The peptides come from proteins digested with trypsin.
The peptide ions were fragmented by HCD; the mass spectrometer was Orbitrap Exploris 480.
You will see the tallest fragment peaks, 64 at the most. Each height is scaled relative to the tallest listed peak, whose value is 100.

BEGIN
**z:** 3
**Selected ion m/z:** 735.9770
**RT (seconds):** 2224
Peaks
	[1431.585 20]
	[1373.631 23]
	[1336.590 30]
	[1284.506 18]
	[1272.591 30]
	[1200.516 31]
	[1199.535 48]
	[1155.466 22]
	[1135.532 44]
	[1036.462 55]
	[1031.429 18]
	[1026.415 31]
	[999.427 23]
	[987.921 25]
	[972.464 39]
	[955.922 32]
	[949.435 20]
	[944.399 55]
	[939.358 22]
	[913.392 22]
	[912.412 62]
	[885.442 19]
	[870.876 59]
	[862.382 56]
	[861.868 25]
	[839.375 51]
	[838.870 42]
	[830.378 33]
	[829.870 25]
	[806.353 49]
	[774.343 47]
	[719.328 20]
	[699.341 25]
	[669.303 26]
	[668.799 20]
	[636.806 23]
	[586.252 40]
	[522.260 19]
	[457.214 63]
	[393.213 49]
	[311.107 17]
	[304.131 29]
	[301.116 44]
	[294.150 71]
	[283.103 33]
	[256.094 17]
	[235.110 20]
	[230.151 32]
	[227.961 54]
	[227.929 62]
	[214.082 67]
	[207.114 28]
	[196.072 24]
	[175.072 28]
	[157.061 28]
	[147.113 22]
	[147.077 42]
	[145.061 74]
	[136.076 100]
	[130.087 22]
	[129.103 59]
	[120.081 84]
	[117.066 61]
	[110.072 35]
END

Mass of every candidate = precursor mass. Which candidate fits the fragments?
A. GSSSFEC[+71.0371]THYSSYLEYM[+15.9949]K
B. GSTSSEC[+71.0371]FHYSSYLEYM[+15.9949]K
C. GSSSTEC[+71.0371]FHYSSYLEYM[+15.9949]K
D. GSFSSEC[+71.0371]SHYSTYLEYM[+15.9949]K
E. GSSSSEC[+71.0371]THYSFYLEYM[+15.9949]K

Answer: A

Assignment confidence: 90%
Labelled peaks: 147.11 = y1 | 294.15 = y2 | 457.21 = y3 | 586.25 = y4 | 699.34 = y5 | 949.44 = y7 | 1036.46 = y8 | 1199.54 = y9 | 1336.59 = y10 | 668.80 = y10^2 | 719.33 = y11^2 | 806.35 = y12^2 | 870.88 = y13^2 | 944.40 = y14^2 | 987.92 = y15^2 | 1031.43 = y16^2 | 145.06 = b2 | 129.10 = y1-H2O | 130.09 = y1-NH3 | 230.15 = y2-CH4SO | 393.21 = y3-CH4SO | 522.26 = y4-CH4SO | 885.44 = y7-CH4SO | 972.46 = y8-CH4SO | 1135.53 = y9-CH4SO | 1272.59 = y10-CH4SO | 774.34 = y12-CH4SO^2 | 838.87 = y13-CH4SO^2 | 861.87 = y13-H2O^2 | 955.92 = y15-CH4SO^2 | 214.08 = b3-H2O | 301.12 = b4-H2O | 117.07 = a2 | 147.08 = SS-CO internal | 157.06 = SS-H2O internal | 175.07 = SS internal | 207.11 = SF-CO internal | 235.11 = SF internal | 311.11 = YM[+15.9949] internal | 110.07 = imm(H) | 120.08 = imm(F) | 136.08 = imm(Y) | 669.30 = y10^2+i | 839.38 = y13-CH4SO^2+i